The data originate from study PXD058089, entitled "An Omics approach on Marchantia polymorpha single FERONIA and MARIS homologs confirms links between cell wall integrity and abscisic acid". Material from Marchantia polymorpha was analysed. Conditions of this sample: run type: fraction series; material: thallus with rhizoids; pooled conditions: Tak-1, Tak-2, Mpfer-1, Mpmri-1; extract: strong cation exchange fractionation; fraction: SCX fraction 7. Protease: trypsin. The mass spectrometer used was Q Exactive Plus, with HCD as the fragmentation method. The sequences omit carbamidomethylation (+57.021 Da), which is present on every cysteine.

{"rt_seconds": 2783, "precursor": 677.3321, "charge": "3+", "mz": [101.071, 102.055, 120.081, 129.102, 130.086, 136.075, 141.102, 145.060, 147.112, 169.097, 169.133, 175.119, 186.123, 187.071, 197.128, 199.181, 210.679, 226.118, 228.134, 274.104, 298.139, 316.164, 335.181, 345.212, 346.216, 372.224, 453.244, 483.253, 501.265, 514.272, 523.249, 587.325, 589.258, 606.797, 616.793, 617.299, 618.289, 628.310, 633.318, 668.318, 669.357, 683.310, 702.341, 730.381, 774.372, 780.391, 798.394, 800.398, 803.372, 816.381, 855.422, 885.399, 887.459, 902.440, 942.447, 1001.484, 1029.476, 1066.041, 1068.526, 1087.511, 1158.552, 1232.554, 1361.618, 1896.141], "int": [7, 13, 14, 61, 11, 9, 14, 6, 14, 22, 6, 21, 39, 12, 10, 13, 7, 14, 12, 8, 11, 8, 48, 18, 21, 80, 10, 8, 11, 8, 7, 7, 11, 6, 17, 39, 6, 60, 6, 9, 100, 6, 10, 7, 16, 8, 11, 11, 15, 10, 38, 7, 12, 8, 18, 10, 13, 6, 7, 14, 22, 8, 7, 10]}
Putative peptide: GKPAFSGELNSSGEPAEPQK (99%)
Monoisotopic mass: 2028.9752 Da
Explained intensity: 69%
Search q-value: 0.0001
From protein: Uncharacterized protein (AXG93_4492s1540, A0A176W6C3)
Neutral mass: 2028.974 Da
Stretches of unproven order: G1-K2, P3-E8, P15-A16, P18-Q19
Fragment ions: 147.11 -> y1, 372.22 -> y3, 501.27 -> y4, 669.36 -> y6, 335.18 -> y6++, 798.39 -> y7, 855.42 -> y8, 942.45 -> y9, 1029.48 -> y10, 186.12 -> b2, 774.37 -> b8, 887.46 -> b9, 616.79 -> b13++, 1361.62 -> b14, 129.10 -> y1-H2O, 130.09 -> y1-NH3, 483.25 -> y4-H2O, 780.39 -> y7-H2O, 169.10 -> b2-NH3, 628.31 -> b7-NH3, 1158.55 -> b12-NH3, 145.06 -> int SG, 187.07 -> int GE, 226.12 -> int PQ, 228.13 -> int LN, 274.10 -> int SGE, 298.14 -> int EPA, 316.16 -> int PAF, 523.25 -> int PAEPQ, 589.26 -> int PAFSGE, 101.07 -> immonium Q, 102.06 -> immonium E, 120.08 -> immonium F